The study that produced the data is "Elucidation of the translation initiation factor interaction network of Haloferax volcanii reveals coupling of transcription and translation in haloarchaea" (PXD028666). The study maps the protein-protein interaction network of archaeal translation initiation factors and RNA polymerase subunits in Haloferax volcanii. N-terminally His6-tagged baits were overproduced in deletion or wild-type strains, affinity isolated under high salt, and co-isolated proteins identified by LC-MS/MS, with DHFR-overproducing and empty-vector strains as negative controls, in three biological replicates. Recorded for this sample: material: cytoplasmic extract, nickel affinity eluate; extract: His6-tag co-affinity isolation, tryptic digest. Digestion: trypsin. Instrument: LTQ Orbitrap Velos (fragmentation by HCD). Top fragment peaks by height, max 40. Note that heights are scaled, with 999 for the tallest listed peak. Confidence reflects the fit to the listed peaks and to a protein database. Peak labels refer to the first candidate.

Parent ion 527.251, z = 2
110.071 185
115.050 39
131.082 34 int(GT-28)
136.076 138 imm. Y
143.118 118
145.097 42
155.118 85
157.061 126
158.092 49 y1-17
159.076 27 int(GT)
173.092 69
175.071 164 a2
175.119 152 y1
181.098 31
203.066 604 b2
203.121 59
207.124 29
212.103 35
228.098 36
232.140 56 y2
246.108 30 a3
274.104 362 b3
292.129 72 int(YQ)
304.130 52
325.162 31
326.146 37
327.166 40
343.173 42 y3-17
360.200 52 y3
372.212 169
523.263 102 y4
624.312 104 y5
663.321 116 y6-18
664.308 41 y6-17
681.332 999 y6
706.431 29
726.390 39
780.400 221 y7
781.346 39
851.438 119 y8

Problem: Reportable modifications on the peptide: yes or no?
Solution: Negative.

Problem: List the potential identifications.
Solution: SDAVGTYQGR
Probability correct: 99%
Runners-up: nothing close

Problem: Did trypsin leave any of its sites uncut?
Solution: Zero missed sites.

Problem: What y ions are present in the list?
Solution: y1, y2, y3, y4, y5, y6, y7 and y8.

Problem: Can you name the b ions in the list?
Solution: b2 and b3.